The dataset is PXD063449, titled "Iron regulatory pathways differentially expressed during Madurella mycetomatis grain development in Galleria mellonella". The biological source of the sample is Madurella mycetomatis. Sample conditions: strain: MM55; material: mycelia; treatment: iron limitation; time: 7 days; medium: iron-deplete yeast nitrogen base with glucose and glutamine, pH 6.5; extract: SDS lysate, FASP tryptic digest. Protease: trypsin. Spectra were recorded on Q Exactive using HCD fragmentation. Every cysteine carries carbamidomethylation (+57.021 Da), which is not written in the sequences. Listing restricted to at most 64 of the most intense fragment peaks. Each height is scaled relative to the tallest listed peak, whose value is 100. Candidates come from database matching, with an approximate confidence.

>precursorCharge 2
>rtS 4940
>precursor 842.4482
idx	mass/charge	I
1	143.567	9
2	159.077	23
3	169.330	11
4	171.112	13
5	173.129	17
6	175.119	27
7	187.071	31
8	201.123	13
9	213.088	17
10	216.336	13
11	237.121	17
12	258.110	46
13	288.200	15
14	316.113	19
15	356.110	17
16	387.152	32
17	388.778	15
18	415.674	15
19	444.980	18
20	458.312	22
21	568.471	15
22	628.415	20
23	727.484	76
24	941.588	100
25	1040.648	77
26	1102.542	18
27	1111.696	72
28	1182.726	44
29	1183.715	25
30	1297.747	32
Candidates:
  AGEEDAAVVDVAVGLLR (confidence 0.99)
Molecular formula: C72H122N20O26 | Intensity explained: 75% | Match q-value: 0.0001 | Protein match: CENP-V/GFA domain-containing protein (MMYC01_203445, A0A175W8T3) | Taxon: Madurella mycetomatis | Precursor neutral mass: 1682.882 Da
Annotated peaks: 175.119 y1; 288.200 y2; 458.312 y4; 628.415 y6; 727.484 y7; 941.588 y9; 1040.648 y10; 1111.696 y11; 1182.726 y12; 1297.747 y13; 258.110 b3; 387.152 b4; 159.077 int(GE-CO); 171.112 int(AV); 187.071 int(GE); 316.113 int(GEE)